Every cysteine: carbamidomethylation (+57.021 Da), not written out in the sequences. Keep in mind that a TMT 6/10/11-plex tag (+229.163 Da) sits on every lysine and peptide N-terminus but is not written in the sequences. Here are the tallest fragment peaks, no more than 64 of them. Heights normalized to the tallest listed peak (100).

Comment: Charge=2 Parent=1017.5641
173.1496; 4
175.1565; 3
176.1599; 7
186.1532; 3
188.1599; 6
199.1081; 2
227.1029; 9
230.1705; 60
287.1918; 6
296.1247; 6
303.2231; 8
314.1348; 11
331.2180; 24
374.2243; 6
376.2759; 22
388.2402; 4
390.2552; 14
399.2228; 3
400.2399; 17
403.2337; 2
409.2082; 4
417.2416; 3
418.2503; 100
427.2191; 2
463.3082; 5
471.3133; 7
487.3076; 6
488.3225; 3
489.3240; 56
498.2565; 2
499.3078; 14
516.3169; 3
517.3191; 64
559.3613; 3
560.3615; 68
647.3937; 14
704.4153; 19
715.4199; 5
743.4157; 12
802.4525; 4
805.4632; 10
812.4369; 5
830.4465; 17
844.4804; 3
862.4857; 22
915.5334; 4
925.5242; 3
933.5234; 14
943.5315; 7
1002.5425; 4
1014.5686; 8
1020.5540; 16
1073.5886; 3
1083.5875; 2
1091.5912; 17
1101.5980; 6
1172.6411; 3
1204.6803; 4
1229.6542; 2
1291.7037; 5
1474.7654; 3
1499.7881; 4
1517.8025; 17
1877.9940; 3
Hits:
1. TSVPESIASAGTGSPSK [confident, 99%]
Modified residues: only the fixed ones
Calculated mass: 2033.1046 Da
Precursor error: +4.4 ppm
Intensity explained: 91%
Backbone bonds with an ion: 15 of 16
Protein: LIM and calponin homology domains-containing protein 1 (Limch1, Q3UH68)
Labelled peaks: 376.28 y1, 463.31 y2, 560.36 y3, 647.39 y4, 704.42 y5, 805.46 y6, 862.49 y7, 933.52 y8, 1020.55 y9, 1091.59 y10, 1204.68 y11, 1291.70 y12, 1517.80 y14, 331.22 b1, 418.25 b2, 517.32 b3, 743.42 b5, 830.45 b6, 943.53 b7, 1014.57 b8, 1101.60 b9, 1172.64 b10, 1229.65 b11, 1474.77 b14, 844.48 y7-18, 1002.54 y9-18, 1073.59 y10-18, 1499.79 y14-18, 400.24 b2-18, 499.31 b3-18, 812.44 b6-18, 925.52 b7-18, 1083.59 b9-18, 303.22 a1, 390.26 a2, 489.32 a3, 715.42 a5, 802.45 a6, 915.53 a7, 199.11 int PE-28, 227.10 int PE, 296.12 int PES-18, 314.13 int PES, 427.22 int PESI, 498.26 int PESIA, 230.17 whole tag

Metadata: The sample analysed here came from Mus musculus. The peptides result from digestion with trypsin. Spectra from Q Exactive HF.